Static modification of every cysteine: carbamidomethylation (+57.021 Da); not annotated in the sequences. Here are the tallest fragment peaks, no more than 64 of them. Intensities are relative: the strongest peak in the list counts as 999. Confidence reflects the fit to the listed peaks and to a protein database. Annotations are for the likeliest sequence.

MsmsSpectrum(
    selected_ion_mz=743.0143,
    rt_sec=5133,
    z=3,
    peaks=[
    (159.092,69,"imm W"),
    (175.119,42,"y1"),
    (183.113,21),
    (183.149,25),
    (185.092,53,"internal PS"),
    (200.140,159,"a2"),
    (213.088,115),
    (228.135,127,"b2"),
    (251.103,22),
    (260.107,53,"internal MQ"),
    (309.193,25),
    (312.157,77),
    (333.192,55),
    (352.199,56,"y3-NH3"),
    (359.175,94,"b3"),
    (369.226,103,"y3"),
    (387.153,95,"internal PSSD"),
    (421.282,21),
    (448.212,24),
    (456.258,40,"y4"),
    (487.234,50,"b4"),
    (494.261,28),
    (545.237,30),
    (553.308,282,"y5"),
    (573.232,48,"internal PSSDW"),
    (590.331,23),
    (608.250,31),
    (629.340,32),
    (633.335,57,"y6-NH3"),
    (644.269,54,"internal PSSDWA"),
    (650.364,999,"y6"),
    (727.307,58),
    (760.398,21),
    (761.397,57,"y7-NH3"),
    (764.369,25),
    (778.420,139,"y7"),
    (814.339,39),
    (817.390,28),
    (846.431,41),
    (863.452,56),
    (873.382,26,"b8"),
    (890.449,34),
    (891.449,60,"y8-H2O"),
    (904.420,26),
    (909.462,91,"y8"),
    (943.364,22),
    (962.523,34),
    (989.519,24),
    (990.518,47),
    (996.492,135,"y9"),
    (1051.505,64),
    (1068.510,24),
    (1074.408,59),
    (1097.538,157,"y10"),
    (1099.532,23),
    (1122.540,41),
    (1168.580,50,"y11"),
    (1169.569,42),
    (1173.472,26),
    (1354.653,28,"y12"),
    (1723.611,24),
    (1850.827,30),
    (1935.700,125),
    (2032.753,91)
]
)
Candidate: NLMQPSSDWATSMQPPSPPR
ID confidence: near certain
Calculated mass: 2226.0198 Da; Mass error: +0.6 ppm; From protein: Uncharacterized protein (g.33576, A0A1B6GL70); Residues the ladder does not order: N1-L2, P5-D8

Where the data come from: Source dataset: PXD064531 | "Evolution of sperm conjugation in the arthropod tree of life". Experimental condition: organism: Cuerna striata; material: spermatostyles (pooled from several males); extract: SDS-PAGE gel slice, in-gel tryptic digest; fraction: gel slice 2. The protein sample was treated with trypsin for digestion. The instrument was Orbitrap Fusion Lumos.